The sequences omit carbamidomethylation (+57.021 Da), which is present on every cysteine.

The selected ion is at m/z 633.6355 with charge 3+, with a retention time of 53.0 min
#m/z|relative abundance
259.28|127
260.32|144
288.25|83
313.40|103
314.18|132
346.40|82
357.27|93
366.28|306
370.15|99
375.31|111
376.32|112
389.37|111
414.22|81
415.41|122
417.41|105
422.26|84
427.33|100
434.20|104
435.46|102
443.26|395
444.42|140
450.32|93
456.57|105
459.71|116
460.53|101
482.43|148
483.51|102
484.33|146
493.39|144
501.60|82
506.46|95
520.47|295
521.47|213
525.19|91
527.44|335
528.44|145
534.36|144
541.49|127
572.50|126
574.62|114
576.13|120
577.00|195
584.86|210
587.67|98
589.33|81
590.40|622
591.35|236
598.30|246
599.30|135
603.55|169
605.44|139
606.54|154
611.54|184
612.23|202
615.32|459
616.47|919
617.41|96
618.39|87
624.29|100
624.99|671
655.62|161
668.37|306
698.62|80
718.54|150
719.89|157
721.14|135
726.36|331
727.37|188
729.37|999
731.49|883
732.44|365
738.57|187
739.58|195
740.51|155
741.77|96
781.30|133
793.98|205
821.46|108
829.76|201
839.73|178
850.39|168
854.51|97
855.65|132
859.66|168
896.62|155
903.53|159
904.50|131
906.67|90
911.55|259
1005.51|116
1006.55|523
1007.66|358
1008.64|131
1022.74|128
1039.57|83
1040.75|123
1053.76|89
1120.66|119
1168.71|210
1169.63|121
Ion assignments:
y4 434.20
y7 +PLS 731.49
y7(2+) 366.28
y8 +Q 859.66
y11(2+) +NEE 616.47
b3 +AIE 314.18
b4 +E 443.26
b7 +PGA 668.37
b9 +NE 911.55
b9(2+) 456.57
b11 +EQ 1168.71
b11(2+) 584.86
b4 M+1 444.42
y7 M+1 732.44
b11 M+1 1169.63
Interpretation: AIEEPGANEEQPLSEASK - 0.80 / something else - 0.20
Neutral mass: 1897.885 Da

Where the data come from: Derived from Myxococcus xanthus DK 1622. The sample: strain: DK1622; material: colony cells from interaction zone; medium: CTT agar (1.5%); pairing: wild type with wild type (non-boundary); genotype: wild type. Peptides were generated by digestion with trypsin. Instrument = LTQ Orbitrap Velos; fragmentation = CID. Fragments were measured at unit resolution, so match them within 0.5 m/z.